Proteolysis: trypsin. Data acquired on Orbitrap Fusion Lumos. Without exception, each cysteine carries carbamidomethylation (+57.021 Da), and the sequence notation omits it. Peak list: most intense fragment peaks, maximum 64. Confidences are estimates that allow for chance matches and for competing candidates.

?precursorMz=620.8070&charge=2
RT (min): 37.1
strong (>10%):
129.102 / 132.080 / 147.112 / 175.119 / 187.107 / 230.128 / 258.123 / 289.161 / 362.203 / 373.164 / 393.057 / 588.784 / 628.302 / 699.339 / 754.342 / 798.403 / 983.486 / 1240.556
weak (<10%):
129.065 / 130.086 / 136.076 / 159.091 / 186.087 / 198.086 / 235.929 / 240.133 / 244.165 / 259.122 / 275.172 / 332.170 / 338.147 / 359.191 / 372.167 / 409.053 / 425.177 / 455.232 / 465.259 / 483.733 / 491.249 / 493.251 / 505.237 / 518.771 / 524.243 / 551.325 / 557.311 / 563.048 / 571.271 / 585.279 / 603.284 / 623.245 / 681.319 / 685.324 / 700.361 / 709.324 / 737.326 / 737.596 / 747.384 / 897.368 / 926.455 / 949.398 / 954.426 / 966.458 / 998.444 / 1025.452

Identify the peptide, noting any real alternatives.
AWGQVAHESQK
Conf.: 0.99

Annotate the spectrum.
129.102: y(1)-H2O, 130.086: y(1)-NH3, 147.112: y(1), 159.091: immonium W, 186.087: internal GQ, 230.128: a(2), 258.123: b(2), 275.172: y(2), 338.147: internal AHE, 362.203: y(3), 372.167: internal WGQ, 425.177: internal AHES, 455.232: y(8)-NH3^2, 483.733: b(9)^2, 491.249: y(4), 585.279: y(10)^2, 628.302: y(5), 681.319: y(6)-H2O, 699.339: y(6), 798.403: y(7), 926.455: y(8), 949.398: b(9)-NH3, 966.458: b(9), 983.486: y(9)

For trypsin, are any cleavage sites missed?
None were missed.

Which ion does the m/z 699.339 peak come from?
Peak m/z 699.339 -> y(6): the last 6 residues (AHESQK), charge 1+.